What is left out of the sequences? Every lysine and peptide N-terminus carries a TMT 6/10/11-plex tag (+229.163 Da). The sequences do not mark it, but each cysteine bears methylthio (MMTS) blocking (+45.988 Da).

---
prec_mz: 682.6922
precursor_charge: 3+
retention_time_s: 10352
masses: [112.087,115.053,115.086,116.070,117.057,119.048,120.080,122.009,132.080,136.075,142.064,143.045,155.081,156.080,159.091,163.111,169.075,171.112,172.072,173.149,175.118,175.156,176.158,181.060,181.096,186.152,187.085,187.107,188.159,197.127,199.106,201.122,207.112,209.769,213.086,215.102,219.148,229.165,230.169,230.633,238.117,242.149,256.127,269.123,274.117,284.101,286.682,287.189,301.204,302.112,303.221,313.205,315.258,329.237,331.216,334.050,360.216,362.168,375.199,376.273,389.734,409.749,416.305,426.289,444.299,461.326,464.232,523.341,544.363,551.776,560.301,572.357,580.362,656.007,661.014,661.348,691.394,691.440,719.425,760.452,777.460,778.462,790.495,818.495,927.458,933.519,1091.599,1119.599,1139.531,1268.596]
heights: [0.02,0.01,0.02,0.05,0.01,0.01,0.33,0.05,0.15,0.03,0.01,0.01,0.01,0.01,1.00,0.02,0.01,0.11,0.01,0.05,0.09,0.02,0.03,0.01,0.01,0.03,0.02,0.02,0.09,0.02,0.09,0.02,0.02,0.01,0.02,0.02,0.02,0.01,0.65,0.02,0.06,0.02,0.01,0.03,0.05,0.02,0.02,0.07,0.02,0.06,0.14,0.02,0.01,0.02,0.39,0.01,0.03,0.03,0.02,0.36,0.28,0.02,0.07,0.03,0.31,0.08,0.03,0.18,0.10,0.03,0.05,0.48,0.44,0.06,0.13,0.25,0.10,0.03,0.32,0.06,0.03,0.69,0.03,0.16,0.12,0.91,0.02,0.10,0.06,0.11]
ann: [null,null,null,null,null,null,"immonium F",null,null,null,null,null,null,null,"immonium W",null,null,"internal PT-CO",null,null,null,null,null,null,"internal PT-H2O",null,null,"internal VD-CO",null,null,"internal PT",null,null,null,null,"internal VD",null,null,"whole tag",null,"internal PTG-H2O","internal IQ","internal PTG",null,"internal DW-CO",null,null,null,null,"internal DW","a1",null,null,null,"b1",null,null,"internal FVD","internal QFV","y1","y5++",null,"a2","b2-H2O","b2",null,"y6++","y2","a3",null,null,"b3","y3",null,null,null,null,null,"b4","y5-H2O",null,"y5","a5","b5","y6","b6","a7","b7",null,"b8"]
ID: TIQFVDWCPTGFK - strong
Modified residues: only the fixed ones | Monoisotopic mass: 2045.0520 Da | Explained intensity: 79% | Cleavages seen: 11 of 12 | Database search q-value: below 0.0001 | Stretches of unproven order: P9-T10

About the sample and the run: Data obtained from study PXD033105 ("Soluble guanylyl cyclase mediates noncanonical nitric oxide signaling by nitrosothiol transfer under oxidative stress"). Species in the dataset: Mus musculus and Rattus norvegicus. Digested with trypsin. For these measurements the instrument was Q Exactive HF.